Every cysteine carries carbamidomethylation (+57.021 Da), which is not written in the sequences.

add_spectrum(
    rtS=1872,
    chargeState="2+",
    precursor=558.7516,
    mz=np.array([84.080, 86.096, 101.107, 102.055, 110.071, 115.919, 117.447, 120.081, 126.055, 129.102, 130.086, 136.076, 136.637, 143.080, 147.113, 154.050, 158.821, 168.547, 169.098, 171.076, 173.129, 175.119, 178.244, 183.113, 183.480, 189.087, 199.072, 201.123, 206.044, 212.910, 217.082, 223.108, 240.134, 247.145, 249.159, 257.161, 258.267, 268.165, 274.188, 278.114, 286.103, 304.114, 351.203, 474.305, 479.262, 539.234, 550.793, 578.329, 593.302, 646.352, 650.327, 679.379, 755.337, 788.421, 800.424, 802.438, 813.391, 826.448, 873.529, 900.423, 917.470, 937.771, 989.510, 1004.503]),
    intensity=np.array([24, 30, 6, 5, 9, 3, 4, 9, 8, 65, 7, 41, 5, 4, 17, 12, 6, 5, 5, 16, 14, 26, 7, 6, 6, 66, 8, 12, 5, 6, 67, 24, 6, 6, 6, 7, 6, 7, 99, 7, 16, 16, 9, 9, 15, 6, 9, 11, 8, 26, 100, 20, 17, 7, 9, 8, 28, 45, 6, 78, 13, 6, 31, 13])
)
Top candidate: SESYGGFDVR (confident, 99%)
Modifications: none; Intensity explained: 49%; Bond coverage: 6 of 9; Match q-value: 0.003; Neutral mass: 1115.489 Da
Peak assignments:
650.33: y6+
274.19: y2+
900.42: y8+
217.08: b2+
189.09: a2+
136.08: immonium Y
813.39: y7+
175.12: y1+
286.10: b3-H2O+
304.11: b3+
120.08: immonium F
199.07: b2-H2O+
593.30: y5+
257.16: y2-NH3+
278.11: int. YGG
102.06: immonium E

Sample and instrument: The material is from Prevotella intermedia ATCC 25611 = DSM 20706. Sample conditions: strain: ATCC 25611; medium: brain-heart infusion and tryptic soy broth with hemin, vitamin K and cysteine; time: 24 h growth. Enzymatic digestion was performed using trypsin. Spectrometer: Orbitrap Fusion Lumos.